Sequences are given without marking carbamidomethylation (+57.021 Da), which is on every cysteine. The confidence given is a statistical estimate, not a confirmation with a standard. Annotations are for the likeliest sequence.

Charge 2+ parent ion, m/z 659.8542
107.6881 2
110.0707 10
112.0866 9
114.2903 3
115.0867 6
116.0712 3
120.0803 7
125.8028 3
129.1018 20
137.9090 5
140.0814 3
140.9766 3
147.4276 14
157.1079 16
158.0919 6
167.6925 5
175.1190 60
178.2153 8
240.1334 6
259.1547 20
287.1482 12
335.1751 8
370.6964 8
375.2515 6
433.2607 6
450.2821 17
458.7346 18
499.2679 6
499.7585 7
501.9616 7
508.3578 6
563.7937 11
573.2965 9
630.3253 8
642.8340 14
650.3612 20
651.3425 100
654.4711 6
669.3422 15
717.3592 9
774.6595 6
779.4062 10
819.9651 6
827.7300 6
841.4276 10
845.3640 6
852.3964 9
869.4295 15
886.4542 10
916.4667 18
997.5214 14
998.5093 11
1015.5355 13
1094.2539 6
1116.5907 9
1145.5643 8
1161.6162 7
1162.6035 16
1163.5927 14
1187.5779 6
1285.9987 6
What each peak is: 175.1190 y1; 450.2821 y3; 650.3612 y5; 779.4062 y6; 916.4667 y7; 458.7346 y7++; 1015.5355 y8; 1162.6035 y9; 669.3422 b5; 335.1751 b5++; 370.6964 b6++; 869.4295 b7; 997.5214 b8; 499.2679 b8++; 157.1079 y1-H2O; 158.0919 y1-NH3; 433.2607 y3-NH3; 998.5093 y8-NH3; 499.7585 y8-NH3++; 1145.5643 y9-NH3; 573.2965 y9-NH3++; 287.1482 b2-NH3; 852.3964 b7-NH3; 563.7937 b9-H2O++; 375.2515 a3; 841.4276 a7; 651.3425 p-NH3++; 110.0707 immonium H; 112.0866 immonium R-NH3; 120.0803 immonium F
Leading candidate: RFVHEAEKFR (firm)
Formula: C60H91N19O15
Calculated monoisotopic mass: 1317.6942 Da
Mass error: -0.3 ppm
Explained intensity: 67%
Bonds covered: 9 of 9
Order not fixed by the main ion series: none

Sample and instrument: Fragmentation = HCD. No biological sample was used; the peptides were synthesised.